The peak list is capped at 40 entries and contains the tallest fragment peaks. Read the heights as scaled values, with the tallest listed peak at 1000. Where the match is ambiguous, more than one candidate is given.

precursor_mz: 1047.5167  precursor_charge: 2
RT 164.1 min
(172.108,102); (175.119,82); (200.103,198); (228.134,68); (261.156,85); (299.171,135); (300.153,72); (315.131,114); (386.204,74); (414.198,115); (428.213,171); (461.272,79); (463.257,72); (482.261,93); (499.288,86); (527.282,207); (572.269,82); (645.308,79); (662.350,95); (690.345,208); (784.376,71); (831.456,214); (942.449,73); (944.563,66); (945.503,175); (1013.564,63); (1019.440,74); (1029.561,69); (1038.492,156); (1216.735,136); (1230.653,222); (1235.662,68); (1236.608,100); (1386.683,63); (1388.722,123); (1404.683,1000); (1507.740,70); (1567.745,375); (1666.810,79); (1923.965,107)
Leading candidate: LGEQVYPASDLSEQ[+0.9840]ISTAGK
How sure: 80%
Peak assignments: 228.13 (internal QV), 300.15 (b_3), 315.13 (internal GEQ), 414.20 (internal GEQV), 428.21 (b_4), 499.29 (a_5), 527.28 (b_5), 645.31 (y_13-H2O++), 662.35 (a_6), 690.35 (b_6), 784.38 (y_15++), 1386.68 (y_14-H2O), 1404.68 (y_14), 1567.75 (y_15), 1666.81 (y_16)

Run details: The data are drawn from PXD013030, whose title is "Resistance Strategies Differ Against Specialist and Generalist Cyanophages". Conditions of this sample: organism: Synechococcus; treatment: uninfected. The sample was digested using trypsin. The instrument was Q Exactive, and the fragmentation method was HCD.